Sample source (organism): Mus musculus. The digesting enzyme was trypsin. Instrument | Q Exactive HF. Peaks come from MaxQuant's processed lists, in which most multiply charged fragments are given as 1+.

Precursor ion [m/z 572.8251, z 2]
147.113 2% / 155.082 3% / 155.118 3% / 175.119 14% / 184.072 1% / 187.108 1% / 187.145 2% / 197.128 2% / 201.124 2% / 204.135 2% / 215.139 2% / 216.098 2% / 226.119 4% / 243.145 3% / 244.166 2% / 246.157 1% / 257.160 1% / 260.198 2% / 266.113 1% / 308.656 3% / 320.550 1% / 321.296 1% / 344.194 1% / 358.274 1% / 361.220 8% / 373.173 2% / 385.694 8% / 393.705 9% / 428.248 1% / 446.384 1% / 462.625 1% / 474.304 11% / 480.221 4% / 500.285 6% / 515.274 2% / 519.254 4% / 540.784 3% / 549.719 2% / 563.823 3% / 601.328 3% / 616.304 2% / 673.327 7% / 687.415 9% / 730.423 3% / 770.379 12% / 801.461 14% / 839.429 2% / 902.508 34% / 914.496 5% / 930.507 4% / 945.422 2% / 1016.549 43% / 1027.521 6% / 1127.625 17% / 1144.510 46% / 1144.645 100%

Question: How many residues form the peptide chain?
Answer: Residue count: 10.

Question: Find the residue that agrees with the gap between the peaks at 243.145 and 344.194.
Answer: The gap comes to 101.049. The residue that fits is threonine (T), residue mass 101.048.

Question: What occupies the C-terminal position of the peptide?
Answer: R, that is, arginine.

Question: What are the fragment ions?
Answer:
175.119  y1
361.220  y3
474.304  y4
687.415  y6
801.461  y7
902.508  y8
1016.549  y9
243.145  b2
344.194  b3
257.160  y2-NH3
226.119  b2-NH3
563.823  prec-H2O++
1144.645  prec

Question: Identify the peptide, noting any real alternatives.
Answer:
1. KNTNNVISVR 99%

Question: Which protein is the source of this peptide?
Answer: Threonine--tRNA ligase 2, cytoplasmic (Tars3, Q8BLY2), residues 144 to 153.